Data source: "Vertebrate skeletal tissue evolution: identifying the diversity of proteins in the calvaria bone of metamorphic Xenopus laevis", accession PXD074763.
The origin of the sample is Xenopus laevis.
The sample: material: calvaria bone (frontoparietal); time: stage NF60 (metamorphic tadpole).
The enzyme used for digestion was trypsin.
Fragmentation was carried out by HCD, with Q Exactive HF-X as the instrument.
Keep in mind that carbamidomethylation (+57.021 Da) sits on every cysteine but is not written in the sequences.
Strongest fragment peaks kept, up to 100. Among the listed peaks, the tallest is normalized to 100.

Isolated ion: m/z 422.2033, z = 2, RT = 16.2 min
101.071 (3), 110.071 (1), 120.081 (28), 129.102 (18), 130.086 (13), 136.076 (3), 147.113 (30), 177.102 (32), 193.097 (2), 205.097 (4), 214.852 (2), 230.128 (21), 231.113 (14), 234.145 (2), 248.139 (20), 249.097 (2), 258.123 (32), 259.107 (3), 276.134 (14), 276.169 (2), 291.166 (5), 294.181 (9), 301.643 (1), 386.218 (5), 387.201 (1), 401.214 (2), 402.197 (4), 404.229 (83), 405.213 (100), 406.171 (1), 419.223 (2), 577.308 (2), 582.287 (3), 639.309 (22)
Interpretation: GFGYQGSK
Confidence in the match: 0.99
Modified residues: none; Chemical formula: C38H54N10O12; Mass error: -0.3 ppm; Cleavages seen: 6 of 7; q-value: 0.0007; Source protein: Peptidyl-prolyl cis-trans isomerase (ppib.S, Q5XGR3); Residues: 85-92; Observed mass: 842.392 Da
Fragment ions:
* 147.113 = y1 +K
* 234.145 = y2 +S
* 291.166 = y3 +G
* 419.223 = y4 +Q
* 582.287 = y5 +Y
* 639.309 = y6 +G
* 205.097 = b2 +GF
* 129.102 = y1-H2O
* 130.086 = y1-NH3
* 401.214 = y4-H2O
* 402.197 = y4-NH3
* 177.102 = a2
* 406.171 = GYQG internal
* 101.071 = imm(Q)
* 120.081 = imm(F)
* 136.076 = imm(Y)